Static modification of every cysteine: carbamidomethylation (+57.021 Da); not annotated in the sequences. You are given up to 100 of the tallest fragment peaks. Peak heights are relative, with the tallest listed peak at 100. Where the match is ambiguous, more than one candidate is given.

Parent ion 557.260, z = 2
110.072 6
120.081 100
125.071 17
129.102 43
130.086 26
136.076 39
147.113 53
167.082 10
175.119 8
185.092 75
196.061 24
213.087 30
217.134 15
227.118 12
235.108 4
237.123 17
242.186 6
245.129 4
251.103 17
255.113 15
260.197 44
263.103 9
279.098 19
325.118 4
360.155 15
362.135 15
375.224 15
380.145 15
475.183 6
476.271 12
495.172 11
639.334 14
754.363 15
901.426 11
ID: DPFDYTDLK (0.99)
Mods: none | Share of listed intensity explained: 84% | Bonds covered: 7 of 8 | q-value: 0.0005 | Neutral mass: 1112.505 Da
Labelled peaks:
- y1, 147.113
- y2, 260.197
- y3, 375.224
- y4, 476.271
- y5, 639.334
- y6, 754.363
- y7, 901.426
- b2, 213.087
- b3, 360.155
- b4, 475.183
- y1-18, 129.102
- y1-17, 130.086
- y2-18, 242.186
- a2, 185.092
- int PF-28, 217.134
- int FD-28, 235.108
- int PF, 245.129
- int DY-28, 251.103
- int FD, 263.103
- int DY, 279.098
- int DYT-18, 362.135
- int DYT, 380.145
- int DYTD, 495.172
- imm. F, 120.081
- imm. Y, 136.076

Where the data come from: Protease used: trypsin. Instrument: Q Exactive.